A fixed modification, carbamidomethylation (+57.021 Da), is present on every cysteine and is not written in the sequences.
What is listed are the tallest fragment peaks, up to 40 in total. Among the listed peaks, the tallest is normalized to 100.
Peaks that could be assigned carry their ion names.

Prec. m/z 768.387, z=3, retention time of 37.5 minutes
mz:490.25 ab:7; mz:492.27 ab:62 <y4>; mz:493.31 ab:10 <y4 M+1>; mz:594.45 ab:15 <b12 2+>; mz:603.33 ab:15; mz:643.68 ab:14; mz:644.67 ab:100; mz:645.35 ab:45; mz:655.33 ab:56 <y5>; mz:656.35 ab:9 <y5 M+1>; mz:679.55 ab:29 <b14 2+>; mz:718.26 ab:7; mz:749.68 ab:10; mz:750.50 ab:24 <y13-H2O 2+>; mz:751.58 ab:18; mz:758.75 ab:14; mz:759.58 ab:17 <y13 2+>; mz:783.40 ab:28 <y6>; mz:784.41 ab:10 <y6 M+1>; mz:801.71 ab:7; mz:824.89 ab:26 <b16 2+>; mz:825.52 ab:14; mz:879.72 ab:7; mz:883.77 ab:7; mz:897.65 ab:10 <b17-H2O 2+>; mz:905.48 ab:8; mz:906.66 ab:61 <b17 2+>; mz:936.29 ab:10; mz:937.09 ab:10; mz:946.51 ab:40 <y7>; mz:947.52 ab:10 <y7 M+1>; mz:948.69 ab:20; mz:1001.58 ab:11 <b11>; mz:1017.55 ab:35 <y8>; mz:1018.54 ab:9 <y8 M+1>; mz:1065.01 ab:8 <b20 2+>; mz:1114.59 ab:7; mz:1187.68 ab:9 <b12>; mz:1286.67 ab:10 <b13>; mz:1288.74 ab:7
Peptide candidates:
- DVGSLKVSSGAWVAYQYPGYR 90%
Mods: none; Calculated mass: 2302.1382 Da; Share of listed intensity explained: 60%; Backbone bonds with an ion: 9 of 20; Protein: Beta-crystallin A2 (Cryba2, F7ET28); Protein positions: 139-159; Protein's organism: Rattus norvegicus

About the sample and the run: The sample material stems from Rattus norvegicus. Conditions of this sample: strain: Brown Norway; material: retina. Protein digestion was performed with trypsin. The spectra were recorded on LTQ Orbitrap Velos. Fragment masses are of low resolution, good to about 0.5 m/z.